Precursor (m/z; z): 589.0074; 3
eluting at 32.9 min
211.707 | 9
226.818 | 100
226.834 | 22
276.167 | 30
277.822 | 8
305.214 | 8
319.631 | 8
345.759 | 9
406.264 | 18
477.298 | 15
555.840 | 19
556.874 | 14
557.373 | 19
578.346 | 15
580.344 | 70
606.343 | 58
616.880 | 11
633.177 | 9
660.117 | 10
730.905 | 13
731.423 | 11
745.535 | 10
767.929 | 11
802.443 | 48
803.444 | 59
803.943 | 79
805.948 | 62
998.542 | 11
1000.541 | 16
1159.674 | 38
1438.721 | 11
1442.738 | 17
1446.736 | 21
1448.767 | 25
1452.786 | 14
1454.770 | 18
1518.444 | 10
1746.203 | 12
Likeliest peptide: (+304.21)-TAEPPK(+304.21)QETR 98%
Chemical formula: C64[13C]14H131N17[15N]4O24; Calculated mass: 1764.0027 Da; Precursor error: -1.3 ppm; Matched intensity: 28%; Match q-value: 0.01; Protein match: Protein with DnaJ domain (Bd0677, Q6MQ10); Residues: 179-188; Order not shown by the fragments: P4-K6, Q7-E8, T9-R10
Annotated peaks: y2 = 276.17 | tag ion = 305.21 | b1 = 406.26 | b2 = 477.30 | a3 = 578.35 | y7^2+ = 580.34 | b3 = 606.34 | b6^2+ = 616.88 | y7 = 1159.67

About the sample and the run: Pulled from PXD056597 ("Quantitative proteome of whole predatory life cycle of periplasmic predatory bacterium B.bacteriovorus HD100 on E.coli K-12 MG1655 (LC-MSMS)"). The origin of the sample is Bdellovibrio bacteriovorus HD100. The digestion used trypsin. The instrument in this experiment was Orbitrap Fusion Lumos.